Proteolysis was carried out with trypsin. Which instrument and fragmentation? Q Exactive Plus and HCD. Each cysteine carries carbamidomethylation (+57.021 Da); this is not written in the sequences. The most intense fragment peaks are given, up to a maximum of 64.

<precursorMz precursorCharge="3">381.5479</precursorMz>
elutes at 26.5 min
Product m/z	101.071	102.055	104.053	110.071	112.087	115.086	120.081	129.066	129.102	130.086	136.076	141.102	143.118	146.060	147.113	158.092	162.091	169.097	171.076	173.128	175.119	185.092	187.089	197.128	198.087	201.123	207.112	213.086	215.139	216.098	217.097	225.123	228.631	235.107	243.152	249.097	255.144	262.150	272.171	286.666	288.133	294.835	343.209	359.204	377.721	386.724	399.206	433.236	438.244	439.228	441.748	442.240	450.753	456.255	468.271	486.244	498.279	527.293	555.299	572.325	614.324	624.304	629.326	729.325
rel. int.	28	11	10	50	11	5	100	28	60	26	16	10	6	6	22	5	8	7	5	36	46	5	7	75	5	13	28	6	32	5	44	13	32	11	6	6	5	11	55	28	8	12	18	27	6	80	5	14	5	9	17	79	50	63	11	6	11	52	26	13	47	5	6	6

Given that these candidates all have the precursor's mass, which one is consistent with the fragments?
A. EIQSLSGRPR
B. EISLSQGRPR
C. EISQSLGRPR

(A)
Matched fragment ions of the b and y series: 8 for A, 4 for B and 5 for C.

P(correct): 99%
Labelled peaks: 101.071: imm Q | 102.055: a1 | 112.087: imm R-NH3 | 158.092: y1-NH3 | 175.119: y1 | 215.139: a2 | 225.123: b2-H2O | 243.152: y4^2 | 255.144: y2-NH3 | 272.171: y2 | 286.666: y5^2 | 343.209: y6^2 | 377.721: y7-H2O^2 | 386.724: y7^2 | 441.748: y8-H2O^2 | 442.240: y8-NH3^2 | 450.753: y8^2 | 468.271: y4-NH3 | 555.299: y5-NH3 | 572.325: y5